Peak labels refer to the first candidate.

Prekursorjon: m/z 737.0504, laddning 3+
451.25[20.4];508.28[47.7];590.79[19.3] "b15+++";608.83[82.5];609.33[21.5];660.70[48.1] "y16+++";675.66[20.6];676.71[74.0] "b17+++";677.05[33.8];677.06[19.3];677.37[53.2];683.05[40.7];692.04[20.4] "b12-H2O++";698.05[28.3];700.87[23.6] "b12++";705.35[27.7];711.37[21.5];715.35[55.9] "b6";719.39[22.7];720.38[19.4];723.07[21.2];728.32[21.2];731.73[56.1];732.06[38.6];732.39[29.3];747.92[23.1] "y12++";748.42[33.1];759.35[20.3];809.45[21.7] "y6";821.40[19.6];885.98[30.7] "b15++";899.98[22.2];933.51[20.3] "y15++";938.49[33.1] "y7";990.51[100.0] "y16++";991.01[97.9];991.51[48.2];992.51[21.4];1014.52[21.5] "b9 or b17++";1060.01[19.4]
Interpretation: TQNQKDVLSEKEKKLEEY [strong, 90%]
Modifications: none
Precursor mass error: +0.9 ppm
Matched intensity: 35%
Cleavages seen: 7 of 17

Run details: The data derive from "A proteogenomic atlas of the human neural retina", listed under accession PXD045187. The origin of the sample is Homo sapiens. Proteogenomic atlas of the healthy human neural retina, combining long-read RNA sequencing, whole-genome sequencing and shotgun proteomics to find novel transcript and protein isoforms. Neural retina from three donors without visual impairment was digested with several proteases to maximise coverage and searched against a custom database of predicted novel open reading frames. Conditions of this sample: material: neural retina; clinical group: healthy (no visual impairment). The digestion used chymotrypsin. The peptides were measured on timsTOF Pro 2. Expect fragment mass errors of up to 0.5 m/z.